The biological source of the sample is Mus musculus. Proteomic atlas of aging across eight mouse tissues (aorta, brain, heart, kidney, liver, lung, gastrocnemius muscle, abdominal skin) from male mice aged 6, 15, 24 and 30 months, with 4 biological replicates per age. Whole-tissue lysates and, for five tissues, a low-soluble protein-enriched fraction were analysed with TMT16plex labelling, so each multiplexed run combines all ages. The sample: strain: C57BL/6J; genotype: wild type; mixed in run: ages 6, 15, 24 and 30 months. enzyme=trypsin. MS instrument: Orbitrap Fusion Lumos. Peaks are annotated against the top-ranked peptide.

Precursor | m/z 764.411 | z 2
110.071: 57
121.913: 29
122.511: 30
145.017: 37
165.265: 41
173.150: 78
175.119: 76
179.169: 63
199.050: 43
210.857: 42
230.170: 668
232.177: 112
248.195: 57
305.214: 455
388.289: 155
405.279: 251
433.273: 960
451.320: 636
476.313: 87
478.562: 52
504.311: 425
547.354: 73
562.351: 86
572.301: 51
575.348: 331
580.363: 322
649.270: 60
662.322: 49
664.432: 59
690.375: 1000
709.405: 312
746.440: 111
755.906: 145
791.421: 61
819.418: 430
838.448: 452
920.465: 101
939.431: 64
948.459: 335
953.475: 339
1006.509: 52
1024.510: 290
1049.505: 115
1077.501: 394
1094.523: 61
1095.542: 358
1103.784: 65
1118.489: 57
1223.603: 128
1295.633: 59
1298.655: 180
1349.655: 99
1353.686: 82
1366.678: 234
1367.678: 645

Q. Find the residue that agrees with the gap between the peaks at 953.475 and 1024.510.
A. The spacing comes out at 71.035. That corresponds to alanine (A), residue mass 71.037.

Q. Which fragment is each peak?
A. tag ion 305.214 | a1 405.279 | b1 433.273 | y1 451.320 | a2 476.313 | b2 504.311 | a3 547.354 | y2-H2O 562.351 | b3 575.348 | y2 580.363 | b4 690.375 | y3 709.405 | precursor-NH3^2 755.906 | a5 791.421 | b5 819.418 | y4 838.448 | a6 920.465 | b6 948.459 | y5 953.475 | y6-H2O 1006.509 | y6 1024.510 | a7 1049.505 | b7 1077.501 | y7 1095.542

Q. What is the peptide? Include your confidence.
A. (+304.21)-QAADEEEK(+304.21)
Conf.: 0.99

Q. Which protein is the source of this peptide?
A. Protein PRRC2A (Prrc2a, Q7TSC1), residues 812 to 819.

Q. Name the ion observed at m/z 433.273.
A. What appears at m/z 433.273 is b1, namely the first residue (Q), charge 1+.